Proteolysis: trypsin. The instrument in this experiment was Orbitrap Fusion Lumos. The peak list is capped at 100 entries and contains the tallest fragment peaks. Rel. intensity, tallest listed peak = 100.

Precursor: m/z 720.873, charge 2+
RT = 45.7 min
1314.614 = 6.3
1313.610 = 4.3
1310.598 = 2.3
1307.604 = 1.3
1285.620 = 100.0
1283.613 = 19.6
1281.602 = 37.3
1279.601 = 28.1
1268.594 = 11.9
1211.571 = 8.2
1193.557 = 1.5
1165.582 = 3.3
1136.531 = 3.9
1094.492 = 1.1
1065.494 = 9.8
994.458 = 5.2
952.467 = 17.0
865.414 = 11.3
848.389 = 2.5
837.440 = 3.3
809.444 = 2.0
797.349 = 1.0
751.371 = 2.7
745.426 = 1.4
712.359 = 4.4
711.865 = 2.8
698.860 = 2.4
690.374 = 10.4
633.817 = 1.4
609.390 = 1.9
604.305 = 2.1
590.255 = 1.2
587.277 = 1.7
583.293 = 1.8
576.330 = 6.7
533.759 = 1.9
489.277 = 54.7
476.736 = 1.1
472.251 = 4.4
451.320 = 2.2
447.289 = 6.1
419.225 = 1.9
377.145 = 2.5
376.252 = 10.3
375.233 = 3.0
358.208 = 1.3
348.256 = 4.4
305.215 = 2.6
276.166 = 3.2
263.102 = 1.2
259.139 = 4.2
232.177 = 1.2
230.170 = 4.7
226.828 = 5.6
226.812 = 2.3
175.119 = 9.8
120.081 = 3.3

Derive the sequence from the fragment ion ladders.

The 2+ precursor at m/z 720.873 corresponds to a neutral mass of 1439.731 Da.

We read the y series from the C-terminus, starting from water plus a proton (19.018):
y1 175.119: +156.101 = R
y2 276.166: +101.047 = T
y3 375.233: +99.067 = V
y4 489.277: +114.044 = N
y5 604.305: +115.028 = D
y6 751.371: +147.066 = F
y7 865.414: +114.043 = N
y8 994.458: +129.044 = E
y9 1065.494: +71.036 = A
From: last y ion; to: whole peptide (MH+); difference: 375.24 = A with the terminal +304.21

Here is the b series, read from the N-terminus and starting from a proton (1.007):
b1 376.252: +375.245 = A with the terminal +304.21
b2 447.289: +71.037 = A
b3 576.330: +129.041 = E
b4 690.374: +114.044 = N
b5 837.440: +147.066 = F
b6 952.467: +115.027 = D
b8 1165.582: +213.115 = a gap consistent with G + R, or N + V
MH+ less water exceeds the last b ion by 257.15, corresponding to a gap consistent with R + T

The matched peptide is [+304.2071]-AAENFDNVTR, calculated mass 1439.733 Da.

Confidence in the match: very strong
Peak assignments:
mz,ion
489.277,y4
952.467,b6
865.414,y7
690.374,b4
376.252,b1
175.119,y1
1065.494,y9
576.330,b3
447.289,b2
994.458,y8
348.256,a1
712.359,parent-NH3++
472.251,y4-NH3
259.139,y2-NH3
120.081,F immonium
1165.582,b8
837.440,b5
276.166,y2
375.233,y3
711.865,parent-H2O++
751.371,y6
305.215,intact tag
848.389,y7-NH3
377.145,int. NFD
604.305,y5
809.444,a5
587.277,y5-NH3
358.208,y3-NH3
263.102,int. FD